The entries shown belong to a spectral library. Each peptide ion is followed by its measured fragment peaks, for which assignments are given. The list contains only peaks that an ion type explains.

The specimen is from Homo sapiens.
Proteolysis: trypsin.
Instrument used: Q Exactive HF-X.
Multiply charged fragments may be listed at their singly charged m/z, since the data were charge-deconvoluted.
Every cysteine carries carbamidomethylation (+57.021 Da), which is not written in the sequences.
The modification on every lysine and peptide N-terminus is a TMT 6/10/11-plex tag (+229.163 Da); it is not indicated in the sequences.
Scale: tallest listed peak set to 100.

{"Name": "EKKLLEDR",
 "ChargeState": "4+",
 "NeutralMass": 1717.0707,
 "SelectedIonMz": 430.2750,
 "peak_list": [[112.087, 11, "immonium R-17"], [158.093, 13, "y(1)-17"], [175.119, 100, "y(1)"], [230.171, 92, "tag ion"], [290.147, 41, "y(2)"], [1045.735, 8, "a(3)"], [1073.731, 8, "b(3)"], [1158.821, 10, "a(4)"], [1186.814, 10, "b(4)"], [1359.873, 8, "y(7)"], [1428.942, 29, "b(6)"]]}
Estimated confidence: near certain

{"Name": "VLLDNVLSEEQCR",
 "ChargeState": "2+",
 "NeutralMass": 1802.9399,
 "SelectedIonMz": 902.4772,
 "peak_list": [[101.071, 4, "immonium Q"], [112.087, 4, "immonium R-17"], [133.043, 4, "immonium C(cam)"], [158.093, 7, "y(1)-17"], [175.119, 23, "y(1)"], [230.171, 100, "tag ion"], [301.244, 32, "a(1)"], [318.124, 10, "y(2)-17"], [329.239, 45, "b(1)"], [335.150, 3, "y(2)"], [414.329, 4, "a(2)"], [442.324, 29, "b(2)"], [463.209, 11, "y(3)"], [555.408, 8, "b(3)"], [592.252, 9, "y(4)"], [670.436, 20, "b(4)"], [784.479, 16, "b(5)"], [808.327, 5, "y(6)"], [855.552, 4, "a(6)"], [883.547, 11, "b(6)"], [921.412, 7, "y(7)"], [996.633, 4, "b(7)"], [1134.524, 21, "y(9)"], [1249.551, 9, "y(10)"], [1362.632, 9, "y(11)"], [1475.717, 14, "y(12)"], [1803.953, 36, "parent"]]}
Estimated confidence: near certain

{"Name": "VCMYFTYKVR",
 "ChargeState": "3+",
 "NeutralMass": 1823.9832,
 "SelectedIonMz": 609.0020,
 "peak_list": [[104.053, 8, "immonium M"], [120.081, 39, "immonium F"], [133.043, 9, "immonium C(cam)"], [136.076, 38, "immonium Y"], [158.093, 5, "y(1)-17"], [175.119, 43, "y(1)"], [230.171, 100, "tag ion"], [301.245, 10, "a(1)"], [329.240, 12, "b(1)"], [489.271, 21, "b(2)"], [620.311, 20, "b(3)"], [783.375, 13, "b(4)"], [895.559, 6, "y(5)"], [930.444, 6, "b(5)"], [1042.631, 7, "y(6)"]]}
Estimated confidence: near certain

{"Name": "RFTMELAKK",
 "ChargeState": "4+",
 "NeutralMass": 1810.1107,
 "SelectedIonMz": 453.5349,
 "peak_list": [[102.055, 20, "immonium E"], [104.053, 31, "immonium M"], [120.081, 35, "immonium F"], [193.640, 21, "b(1)^2+"], [230.171, 100, "tag ion"], [376.277, 74, "y(1)"], [447.740, 26, "b(5)^2+"], [505.346, 15, "a(2)"], [516.314, 23, "b(2)-17"], [606.394, 15, "a(3)"], [617.363, 42, "b(3)-17"], [733.537, 17, "y(2)"], [804.573, 72, "y(3)"], [894.473, 19, "b(5)"], [917.657, 71, "y(4)"], [1007.558, 19, "b(6)"], [1028.690, 22, "y(5)-18"], [1046.701, 64, "y(5)"], [1177.738, 34, "y(6)"]]}
Estimated confidence: near certain

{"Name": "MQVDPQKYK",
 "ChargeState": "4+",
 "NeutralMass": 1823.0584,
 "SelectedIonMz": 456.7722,
 "peak_list": [[136.076, 24, "immonium Y"], [230.171, 100, "tag ion"], [361.211, 17, "b(1)"], [376.277, 22, "y(1)"], [489.271, 20, "b(2)"], [703.366, 12, "b(4)"], [1121.713, 36, "y(5)"]]}
Estimated confidence: near certain